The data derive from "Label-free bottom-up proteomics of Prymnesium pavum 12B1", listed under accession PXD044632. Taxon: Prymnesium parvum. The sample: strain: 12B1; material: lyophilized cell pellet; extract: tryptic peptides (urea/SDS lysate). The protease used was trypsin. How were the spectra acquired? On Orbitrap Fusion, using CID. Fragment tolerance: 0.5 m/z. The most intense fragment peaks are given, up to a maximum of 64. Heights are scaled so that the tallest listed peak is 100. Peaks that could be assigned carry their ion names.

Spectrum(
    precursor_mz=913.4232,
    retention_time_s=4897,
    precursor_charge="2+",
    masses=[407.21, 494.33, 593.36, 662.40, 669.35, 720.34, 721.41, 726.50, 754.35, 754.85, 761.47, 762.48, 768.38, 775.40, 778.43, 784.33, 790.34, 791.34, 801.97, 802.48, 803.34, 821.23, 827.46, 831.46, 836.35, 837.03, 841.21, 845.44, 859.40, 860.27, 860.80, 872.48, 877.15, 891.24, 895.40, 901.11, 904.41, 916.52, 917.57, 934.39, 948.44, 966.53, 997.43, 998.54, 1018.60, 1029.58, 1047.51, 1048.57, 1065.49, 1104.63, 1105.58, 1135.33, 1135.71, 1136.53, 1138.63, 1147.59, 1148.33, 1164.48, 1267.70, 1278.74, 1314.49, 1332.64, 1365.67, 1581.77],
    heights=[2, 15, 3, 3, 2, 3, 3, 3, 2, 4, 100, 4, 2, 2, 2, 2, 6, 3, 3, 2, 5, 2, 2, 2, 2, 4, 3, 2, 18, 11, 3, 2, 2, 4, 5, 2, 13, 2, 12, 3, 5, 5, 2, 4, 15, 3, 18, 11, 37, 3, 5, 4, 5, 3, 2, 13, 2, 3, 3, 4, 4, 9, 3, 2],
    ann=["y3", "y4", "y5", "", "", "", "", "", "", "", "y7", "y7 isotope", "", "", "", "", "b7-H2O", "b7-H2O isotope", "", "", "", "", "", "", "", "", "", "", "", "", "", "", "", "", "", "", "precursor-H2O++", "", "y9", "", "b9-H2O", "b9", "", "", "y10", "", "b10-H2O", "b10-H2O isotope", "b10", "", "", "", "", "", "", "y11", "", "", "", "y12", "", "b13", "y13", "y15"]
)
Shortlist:
1. LMSESMETGVPAVSMTR (firm)
Calculated monoisotopic mass: 1824.8420 Da; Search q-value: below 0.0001; Protein match: AAA domain-containing protein (AB1Y20_020639, A0AB34JVR8); Position in protein: 445-461